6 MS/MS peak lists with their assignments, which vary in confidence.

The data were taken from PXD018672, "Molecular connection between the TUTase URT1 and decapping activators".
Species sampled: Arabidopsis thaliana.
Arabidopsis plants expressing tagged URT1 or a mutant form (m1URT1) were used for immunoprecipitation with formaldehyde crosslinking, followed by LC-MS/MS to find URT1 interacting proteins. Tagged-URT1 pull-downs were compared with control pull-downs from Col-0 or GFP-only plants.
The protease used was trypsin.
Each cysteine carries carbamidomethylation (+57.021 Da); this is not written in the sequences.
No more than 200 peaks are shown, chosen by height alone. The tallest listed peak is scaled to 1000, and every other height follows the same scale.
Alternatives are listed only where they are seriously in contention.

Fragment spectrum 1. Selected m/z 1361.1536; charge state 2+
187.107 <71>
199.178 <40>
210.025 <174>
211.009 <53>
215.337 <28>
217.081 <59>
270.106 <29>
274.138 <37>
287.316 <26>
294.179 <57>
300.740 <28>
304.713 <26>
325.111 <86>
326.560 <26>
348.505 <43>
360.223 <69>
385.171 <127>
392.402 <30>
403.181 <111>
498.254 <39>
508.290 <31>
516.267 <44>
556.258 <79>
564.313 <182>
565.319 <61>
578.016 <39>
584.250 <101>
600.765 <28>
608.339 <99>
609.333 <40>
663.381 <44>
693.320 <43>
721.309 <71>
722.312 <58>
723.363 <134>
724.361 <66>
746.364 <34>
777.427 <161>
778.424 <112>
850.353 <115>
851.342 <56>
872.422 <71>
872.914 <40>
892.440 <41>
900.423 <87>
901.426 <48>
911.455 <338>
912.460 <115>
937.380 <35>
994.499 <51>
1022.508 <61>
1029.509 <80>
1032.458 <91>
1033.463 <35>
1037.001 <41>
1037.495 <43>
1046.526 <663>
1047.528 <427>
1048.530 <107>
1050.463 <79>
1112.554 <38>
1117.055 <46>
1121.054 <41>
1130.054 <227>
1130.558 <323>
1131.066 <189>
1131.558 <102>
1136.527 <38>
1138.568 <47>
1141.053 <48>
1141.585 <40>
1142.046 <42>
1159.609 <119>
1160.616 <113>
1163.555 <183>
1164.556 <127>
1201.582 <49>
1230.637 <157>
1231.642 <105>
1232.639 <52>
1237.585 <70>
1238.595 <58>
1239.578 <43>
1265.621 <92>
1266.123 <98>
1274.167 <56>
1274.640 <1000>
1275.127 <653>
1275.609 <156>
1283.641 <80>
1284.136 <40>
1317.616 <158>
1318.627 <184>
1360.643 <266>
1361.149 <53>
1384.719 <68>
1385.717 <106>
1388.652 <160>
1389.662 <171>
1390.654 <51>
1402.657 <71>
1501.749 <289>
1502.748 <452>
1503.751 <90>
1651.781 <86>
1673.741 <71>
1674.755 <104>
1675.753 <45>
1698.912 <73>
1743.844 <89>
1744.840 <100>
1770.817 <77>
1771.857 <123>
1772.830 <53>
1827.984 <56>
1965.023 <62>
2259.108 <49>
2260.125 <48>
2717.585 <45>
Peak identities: -
Suggested sequence: not identified
Measured neutral mass: 2720.293 Da

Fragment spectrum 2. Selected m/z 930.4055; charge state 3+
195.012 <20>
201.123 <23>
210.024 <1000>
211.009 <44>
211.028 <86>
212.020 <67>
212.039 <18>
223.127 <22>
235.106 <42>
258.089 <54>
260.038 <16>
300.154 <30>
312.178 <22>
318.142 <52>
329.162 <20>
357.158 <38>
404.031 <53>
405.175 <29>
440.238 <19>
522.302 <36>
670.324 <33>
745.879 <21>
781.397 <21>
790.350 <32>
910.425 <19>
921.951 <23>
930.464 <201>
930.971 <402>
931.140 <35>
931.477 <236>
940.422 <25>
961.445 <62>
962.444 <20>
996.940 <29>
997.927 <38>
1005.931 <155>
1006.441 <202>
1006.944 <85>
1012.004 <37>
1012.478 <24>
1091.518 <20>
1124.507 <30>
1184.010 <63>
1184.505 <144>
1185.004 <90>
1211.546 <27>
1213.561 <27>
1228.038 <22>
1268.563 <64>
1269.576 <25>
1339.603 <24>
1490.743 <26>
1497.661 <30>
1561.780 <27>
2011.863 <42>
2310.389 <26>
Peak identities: -
Suggested sequence: none found
Measured neutral mass: 2788.195 Da

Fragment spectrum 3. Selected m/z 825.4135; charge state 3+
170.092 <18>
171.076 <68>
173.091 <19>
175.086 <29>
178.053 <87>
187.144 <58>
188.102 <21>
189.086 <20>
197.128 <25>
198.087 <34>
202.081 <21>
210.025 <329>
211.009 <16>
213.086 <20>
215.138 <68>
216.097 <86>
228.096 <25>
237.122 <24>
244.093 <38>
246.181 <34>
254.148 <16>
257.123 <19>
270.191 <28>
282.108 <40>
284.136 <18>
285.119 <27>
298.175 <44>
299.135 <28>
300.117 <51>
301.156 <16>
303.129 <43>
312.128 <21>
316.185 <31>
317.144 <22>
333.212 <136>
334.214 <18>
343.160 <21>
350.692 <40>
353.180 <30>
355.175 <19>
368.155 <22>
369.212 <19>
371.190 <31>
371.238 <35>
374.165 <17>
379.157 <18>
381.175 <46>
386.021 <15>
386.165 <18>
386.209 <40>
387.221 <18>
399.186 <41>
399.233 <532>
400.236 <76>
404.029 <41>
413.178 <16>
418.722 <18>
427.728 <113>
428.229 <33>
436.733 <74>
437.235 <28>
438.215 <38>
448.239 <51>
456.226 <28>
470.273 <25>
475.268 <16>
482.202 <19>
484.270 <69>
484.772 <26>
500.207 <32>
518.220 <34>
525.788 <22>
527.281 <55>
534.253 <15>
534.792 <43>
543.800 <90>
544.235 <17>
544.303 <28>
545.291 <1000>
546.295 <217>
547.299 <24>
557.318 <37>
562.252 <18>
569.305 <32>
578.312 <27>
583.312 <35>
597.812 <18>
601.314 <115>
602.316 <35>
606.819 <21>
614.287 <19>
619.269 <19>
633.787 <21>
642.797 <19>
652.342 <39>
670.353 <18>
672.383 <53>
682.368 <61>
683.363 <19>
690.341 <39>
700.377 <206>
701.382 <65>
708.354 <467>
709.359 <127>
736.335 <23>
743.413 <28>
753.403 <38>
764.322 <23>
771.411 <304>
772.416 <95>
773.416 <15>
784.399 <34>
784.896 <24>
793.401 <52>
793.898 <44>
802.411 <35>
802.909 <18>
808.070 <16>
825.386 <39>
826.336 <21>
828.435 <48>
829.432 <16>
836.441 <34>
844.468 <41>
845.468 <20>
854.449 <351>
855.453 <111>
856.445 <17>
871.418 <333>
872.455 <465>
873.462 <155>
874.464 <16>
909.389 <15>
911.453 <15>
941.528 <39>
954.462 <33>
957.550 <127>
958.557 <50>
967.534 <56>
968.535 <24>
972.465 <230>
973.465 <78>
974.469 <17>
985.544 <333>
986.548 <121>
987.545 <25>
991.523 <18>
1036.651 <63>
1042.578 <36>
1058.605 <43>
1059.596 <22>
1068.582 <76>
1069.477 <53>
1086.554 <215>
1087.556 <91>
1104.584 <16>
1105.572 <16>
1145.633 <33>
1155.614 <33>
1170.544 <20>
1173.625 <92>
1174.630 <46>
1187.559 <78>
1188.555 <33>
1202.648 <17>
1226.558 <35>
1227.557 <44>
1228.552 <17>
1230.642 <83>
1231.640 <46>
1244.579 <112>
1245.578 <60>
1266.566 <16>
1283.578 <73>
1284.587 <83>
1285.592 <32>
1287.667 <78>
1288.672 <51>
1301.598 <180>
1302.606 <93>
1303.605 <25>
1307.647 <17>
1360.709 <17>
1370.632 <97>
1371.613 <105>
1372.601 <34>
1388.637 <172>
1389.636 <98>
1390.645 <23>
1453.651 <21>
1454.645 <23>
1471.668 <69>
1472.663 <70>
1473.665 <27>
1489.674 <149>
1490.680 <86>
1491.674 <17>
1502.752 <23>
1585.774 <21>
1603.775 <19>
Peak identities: -
Suggested sequence: none found
Measured neutral mass: 2473.219 Da

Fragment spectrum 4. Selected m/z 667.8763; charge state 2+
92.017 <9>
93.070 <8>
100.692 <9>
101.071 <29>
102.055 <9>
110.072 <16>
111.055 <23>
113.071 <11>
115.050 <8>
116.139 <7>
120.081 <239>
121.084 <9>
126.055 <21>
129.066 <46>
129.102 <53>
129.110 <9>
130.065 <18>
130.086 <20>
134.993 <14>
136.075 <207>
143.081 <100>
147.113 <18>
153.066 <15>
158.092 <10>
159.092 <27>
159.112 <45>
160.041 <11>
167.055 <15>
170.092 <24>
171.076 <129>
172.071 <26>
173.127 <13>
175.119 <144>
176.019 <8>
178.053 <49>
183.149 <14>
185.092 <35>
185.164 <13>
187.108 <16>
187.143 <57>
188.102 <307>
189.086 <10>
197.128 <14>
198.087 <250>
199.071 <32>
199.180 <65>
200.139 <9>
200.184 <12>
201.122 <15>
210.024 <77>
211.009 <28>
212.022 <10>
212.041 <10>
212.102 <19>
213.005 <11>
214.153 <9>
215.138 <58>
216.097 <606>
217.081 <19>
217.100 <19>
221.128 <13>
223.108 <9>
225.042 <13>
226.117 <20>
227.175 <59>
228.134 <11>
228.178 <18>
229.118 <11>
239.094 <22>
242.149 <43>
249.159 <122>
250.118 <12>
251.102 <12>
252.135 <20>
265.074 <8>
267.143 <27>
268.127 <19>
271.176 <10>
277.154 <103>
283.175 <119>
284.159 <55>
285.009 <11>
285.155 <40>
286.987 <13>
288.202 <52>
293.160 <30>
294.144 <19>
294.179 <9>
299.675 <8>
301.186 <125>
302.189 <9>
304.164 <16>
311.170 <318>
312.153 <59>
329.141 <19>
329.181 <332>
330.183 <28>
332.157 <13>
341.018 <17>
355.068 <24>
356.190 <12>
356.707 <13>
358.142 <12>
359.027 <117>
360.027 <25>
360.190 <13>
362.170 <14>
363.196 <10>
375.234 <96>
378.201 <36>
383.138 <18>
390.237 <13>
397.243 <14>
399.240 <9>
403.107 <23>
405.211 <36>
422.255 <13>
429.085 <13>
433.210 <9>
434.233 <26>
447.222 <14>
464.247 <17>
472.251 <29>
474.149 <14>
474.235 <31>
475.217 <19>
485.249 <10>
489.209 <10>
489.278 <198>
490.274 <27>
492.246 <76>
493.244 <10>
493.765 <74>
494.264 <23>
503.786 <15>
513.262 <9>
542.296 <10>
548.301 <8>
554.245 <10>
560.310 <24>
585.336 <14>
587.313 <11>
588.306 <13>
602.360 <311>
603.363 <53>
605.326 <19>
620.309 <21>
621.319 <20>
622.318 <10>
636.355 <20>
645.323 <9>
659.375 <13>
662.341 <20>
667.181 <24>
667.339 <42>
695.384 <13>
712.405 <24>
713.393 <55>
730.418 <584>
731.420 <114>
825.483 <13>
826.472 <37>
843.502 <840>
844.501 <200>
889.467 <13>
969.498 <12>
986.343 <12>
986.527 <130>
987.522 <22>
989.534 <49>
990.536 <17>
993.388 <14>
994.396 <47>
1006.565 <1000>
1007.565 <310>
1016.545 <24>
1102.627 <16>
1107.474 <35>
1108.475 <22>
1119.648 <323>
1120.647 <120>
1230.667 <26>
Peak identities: -
Suggested sequence: no reliable match
Measured neutral mass: 1333.738 Da

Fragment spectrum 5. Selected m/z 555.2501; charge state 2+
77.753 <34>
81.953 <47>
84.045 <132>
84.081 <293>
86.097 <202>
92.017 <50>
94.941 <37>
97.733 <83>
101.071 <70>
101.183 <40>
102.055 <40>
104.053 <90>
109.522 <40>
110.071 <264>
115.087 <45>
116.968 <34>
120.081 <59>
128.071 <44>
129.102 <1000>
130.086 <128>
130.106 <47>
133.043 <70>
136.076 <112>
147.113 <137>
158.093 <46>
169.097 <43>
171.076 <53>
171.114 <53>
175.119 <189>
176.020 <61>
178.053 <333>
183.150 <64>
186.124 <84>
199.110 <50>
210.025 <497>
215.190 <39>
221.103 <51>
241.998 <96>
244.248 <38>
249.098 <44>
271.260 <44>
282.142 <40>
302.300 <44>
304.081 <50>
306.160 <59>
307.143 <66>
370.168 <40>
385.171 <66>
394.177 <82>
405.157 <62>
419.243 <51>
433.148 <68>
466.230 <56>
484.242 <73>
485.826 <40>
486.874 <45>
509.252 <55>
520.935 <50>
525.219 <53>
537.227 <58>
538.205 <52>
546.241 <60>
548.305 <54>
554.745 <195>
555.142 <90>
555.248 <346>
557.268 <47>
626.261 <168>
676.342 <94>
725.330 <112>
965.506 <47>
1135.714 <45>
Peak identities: -
Suggested sequence: unknown
Measured neutral mass: 1108.486 Da

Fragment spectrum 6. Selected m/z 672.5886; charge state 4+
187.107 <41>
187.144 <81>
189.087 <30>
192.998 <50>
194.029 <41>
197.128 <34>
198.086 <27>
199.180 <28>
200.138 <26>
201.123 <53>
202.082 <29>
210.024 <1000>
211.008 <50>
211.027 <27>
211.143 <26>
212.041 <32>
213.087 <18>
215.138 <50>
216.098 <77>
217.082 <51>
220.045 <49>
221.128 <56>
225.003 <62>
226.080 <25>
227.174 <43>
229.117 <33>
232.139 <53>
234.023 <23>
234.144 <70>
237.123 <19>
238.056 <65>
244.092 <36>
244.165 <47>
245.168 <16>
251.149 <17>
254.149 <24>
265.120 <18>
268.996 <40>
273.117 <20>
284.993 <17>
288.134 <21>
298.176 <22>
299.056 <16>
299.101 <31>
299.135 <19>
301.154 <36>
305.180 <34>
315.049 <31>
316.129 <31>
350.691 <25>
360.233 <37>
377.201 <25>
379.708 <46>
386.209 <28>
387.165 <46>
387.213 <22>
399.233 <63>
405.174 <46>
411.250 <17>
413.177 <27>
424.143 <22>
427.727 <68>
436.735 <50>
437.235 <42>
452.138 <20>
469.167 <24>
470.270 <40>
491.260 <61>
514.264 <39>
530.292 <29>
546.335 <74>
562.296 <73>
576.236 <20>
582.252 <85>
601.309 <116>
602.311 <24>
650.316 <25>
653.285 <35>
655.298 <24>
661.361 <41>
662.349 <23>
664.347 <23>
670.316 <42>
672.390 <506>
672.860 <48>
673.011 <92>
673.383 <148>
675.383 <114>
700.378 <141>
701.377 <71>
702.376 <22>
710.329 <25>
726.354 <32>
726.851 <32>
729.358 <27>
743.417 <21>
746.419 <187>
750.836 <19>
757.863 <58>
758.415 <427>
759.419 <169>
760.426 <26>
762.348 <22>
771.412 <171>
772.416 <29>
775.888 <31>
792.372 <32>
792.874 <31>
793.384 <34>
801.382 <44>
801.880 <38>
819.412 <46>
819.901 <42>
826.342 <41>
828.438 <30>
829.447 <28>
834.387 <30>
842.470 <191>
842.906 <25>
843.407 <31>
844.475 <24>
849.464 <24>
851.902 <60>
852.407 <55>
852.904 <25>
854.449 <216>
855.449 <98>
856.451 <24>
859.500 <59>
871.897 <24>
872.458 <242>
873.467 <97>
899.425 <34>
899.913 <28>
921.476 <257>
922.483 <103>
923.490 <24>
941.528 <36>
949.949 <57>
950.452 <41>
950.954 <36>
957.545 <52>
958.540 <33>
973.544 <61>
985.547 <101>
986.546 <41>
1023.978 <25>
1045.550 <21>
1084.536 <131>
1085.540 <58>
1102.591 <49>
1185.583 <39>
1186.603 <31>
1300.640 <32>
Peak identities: -
Suggested sequence: no reliable match
Measured neutral mass: 2686.325 Da